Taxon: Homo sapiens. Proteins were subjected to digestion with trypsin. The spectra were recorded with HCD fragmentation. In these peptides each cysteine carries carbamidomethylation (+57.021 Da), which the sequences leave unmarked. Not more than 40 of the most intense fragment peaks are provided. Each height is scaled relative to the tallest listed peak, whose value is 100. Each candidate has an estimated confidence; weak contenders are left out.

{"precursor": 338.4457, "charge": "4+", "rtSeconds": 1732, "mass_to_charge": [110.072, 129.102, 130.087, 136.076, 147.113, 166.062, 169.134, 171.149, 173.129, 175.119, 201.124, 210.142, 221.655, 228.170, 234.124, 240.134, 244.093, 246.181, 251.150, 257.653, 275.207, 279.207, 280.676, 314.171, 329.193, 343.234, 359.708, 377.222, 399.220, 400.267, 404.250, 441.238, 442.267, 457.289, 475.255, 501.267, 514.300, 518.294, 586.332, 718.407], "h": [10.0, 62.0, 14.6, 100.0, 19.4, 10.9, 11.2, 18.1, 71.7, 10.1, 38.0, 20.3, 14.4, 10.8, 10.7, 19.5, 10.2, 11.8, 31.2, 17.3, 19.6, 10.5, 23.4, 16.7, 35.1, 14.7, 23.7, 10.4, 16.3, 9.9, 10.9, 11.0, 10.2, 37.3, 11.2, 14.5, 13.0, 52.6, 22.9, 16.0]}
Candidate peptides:
  VKELYSLNEKK, secure, 99%
Modifications: none; Chemical formula: C61H103N15O19; Calculated monoisotopic mass: 1349.7555 Da; Share of listed intensity explained: 40%; Protein match: Mitochondrial calcium uniporter regulator 1 (MCUR1, Q96AQ8); Position in protein: 282-292; Taxon: Homo sapiens; Measured neutral mass: 1349.754 Da; Residues whose order the peaks leave open: V1-K2, E3-L4, S6-L7
Assigned peaks:
147.113,y1
275.207,y2
404.250,y3
518.294,y4
718.407,y6
359.708,y6 2+
441.238,y7 2+
228.170,b2
129.102,y1-H2O
130.087,y1-NH3
501.267,y4-NH3
136.076,imm. Y